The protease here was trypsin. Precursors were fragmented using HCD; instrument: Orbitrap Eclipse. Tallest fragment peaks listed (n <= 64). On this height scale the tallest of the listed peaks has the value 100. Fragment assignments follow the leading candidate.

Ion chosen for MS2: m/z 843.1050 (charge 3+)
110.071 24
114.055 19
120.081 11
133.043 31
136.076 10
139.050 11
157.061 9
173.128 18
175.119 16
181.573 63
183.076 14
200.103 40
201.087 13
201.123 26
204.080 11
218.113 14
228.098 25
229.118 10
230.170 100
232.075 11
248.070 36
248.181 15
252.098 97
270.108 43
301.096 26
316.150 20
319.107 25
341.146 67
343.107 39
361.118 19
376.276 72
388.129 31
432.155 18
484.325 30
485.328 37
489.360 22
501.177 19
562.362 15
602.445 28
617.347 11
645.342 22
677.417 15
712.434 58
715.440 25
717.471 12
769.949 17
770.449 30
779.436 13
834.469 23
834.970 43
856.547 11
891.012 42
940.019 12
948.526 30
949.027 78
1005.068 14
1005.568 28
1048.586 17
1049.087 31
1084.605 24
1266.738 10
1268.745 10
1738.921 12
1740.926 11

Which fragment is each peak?
y1+ = 376.28 | y2+ = 489.36 | y3+ = 602.45 | y4+ = 717.47 | y7++ = 562.36 | y10++ = 712.43 | y11++ = 769.95 | y12++ = 834.47 | y13++ = 891.01 | y14++ = 948.53 | y15++ = 1005.07 | y16++ = 1048.59 | b1+ = 114.06 | b2+ = 201.09 | b3+ = 361.12 | b4+ = 432.16 | y5-NH3+ = 856.55 | y14-NH3++ = 940.02 | b2-H2O+ = 183.08 | b3-H2O+ = 343.11 | b5-H2O+ = 501.18 | internal SC(cam)A-H2O = 301.10 | internal SID = 316.15 | internal SC(cam)A = 319.11 | imm. H = 110.07 | imm. C(cam) = 133.04 | cleaved tag = 230.17 | y11++ iso1 = 770.45 | y12++ iso1 = 834.97 | y15++ iso1 = 1005.57 | y16++ iso1 = 1049.09

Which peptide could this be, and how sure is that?
(ac)-ASC(cam)ASIDIEDATQHLRDILK(tmt), probability 0.99

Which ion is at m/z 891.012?
The identity of the m/z 891.012 peak is y13++: the last 13 residues (IEDATQHLRDILK), charge 2+.